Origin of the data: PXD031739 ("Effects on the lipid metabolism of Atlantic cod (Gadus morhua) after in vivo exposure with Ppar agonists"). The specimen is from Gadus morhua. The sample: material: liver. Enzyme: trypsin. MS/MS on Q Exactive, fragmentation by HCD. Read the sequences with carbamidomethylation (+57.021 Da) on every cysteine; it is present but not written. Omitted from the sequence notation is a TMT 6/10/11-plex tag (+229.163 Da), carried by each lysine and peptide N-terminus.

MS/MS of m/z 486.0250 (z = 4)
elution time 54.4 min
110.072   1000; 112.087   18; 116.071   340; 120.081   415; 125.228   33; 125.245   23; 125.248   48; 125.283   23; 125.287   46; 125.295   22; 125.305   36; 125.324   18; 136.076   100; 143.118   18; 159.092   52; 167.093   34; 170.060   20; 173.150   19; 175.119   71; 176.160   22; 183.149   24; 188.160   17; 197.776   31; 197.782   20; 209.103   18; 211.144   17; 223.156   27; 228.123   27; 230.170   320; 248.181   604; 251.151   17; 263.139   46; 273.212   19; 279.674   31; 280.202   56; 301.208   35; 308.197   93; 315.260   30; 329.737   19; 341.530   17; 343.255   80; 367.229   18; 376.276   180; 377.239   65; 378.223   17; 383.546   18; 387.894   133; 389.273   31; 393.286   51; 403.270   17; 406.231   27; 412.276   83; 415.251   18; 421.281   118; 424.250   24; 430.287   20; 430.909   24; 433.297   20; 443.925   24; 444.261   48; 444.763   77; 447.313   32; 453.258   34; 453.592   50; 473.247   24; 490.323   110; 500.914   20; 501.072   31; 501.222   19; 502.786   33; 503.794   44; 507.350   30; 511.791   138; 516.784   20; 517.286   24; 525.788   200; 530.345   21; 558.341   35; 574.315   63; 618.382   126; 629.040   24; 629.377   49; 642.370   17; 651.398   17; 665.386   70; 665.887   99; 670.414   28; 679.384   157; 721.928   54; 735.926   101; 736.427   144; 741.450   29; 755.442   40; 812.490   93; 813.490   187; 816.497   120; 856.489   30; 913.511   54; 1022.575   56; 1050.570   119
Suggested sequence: FLQHTGHPPILHAFP - almost certain
Calculated mass: 1940.0624 Da
Bonds covered: 12 of 14
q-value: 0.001
Species: Gadus morhua
Neutral mass: 1940.071 Da
Order not fixed by the main ion series: P9-I10, H12-A13
Fragment ions: 110.072 (imm H); 116.071 (y1); 120.081 (imm F); 230.170 (intact tag); 263.139 (y2); 308.197 (PPI internal); 377.239 (b1); 378.223 (b4^2); 421.281 (PPIL internal); 453.258 (b10^3); 453.592 (b10^3 iso1); 490.323 (b2); 516.784 (b7-18^2); 517.286 (b7-18^2 iso1); 525.788 (b7^2); 558.341 (PPILH internal); 574.315 (b8^2); 618.382 (b3); 629.377 (PPILHA internal); 679.384 (b10^2); 735.926 (b11^2); 736.427 (b11^2 iso1); 755.442 (b4); 856.489 (b5); 913.511 (b6); 1022.575 (a7); 1050.570 (b7)